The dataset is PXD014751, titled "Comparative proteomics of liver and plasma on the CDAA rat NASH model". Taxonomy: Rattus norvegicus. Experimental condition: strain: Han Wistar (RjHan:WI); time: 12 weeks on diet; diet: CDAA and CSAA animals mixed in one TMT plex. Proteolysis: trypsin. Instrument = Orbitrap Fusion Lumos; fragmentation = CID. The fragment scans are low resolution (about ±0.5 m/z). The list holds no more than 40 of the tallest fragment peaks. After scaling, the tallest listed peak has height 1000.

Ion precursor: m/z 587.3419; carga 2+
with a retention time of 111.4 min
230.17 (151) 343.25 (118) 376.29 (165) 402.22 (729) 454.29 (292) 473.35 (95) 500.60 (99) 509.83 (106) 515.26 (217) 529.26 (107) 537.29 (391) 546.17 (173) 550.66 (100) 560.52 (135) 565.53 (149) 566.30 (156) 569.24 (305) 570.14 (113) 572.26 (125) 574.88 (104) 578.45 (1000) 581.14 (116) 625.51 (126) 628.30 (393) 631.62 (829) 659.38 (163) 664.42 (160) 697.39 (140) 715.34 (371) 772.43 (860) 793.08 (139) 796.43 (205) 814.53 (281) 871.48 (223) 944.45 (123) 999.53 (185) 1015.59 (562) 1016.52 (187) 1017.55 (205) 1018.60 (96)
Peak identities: {"230.17": "y4++", "546.17": "y5", "659.38": "y6", "772.43": "y7", "402.22": "b2", "515.26": "b3", "628.30": "b4", "715.34": "b5", "814.53": "b6", "871.48": "b7", "999.53": "b8", "529.26": "y5-NH3", "697.39": "b5-H2O", "796.43": "b6-H2O", "578.45": "p-H2O++"}
Possible peptides:
* [TMT6plex]-GDIISVGQR (prob. 0.99)
Precursor error: -2.0 ppm
Share of listed intensity explained: 51%
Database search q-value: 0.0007
Stretches of unproven order: G1-D2